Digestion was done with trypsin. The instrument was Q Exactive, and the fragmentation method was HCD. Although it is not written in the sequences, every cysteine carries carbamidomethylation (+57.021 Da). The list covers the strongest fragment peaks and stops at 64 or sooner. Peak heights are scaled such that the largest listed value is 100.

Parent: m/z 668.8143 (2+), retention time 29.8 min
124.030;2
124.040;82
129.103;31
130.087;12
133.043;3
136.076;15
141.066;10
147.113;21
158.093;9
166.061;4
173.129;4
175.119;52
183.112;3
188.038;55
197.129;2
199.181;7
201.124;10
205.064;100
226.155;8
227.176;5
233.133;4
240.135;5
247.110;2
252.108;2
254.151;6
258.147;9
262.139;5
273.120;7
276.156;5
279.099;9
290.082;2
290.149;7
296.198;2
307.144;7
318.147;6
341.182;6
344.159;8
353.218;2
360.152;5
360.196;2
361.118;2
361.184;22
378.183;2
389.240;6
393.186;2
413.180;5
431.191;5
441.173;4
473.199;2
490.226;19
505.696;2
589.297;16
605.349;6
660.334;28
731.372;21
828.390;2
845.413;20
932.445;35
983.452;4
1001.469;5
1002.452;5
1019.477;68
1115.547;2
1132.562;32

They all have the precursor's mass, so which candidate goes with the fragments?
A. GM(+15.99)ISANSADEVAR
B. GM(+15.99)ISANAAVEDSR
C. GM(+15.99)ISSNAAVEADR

C fits best. Matched b and y ions stand at 8 for A, 6 for B and 13 for C.

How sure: near certain
What each peak is:
- 175.119: y1 +R
- 290.149: y2 +D
- 361.184: y3 +A
- 490.226: y4 +E
- 589.297: y5 +V
- 660.334: y6 +A
- 731.372: y7 +A
- 845.413: y8 +N
- 932.445: y9 +S
- 1019.477: y10 +S
- 1132.562: y11 +I
- 205.064: b2 +GM(+15.99)
- 318.147: b3 +I
- 158.093: y1-NH3
- 273.120: y2-NH3
- 344.159: y3-NH3
- 473.199: y4-NH3
- 828.390: y8-NH3
- 1001.469: y10-H2O
- 1002.452: y10-NH3
- 141.066: b2-CH4SO
- 254.151: b3-CH4SO
- 341.182: b4-CH4SO
- 173.129: internal IS-CO
- 183.112: internal IS-H2O
- 201.124: internal IS
- 360.152: internal SSNA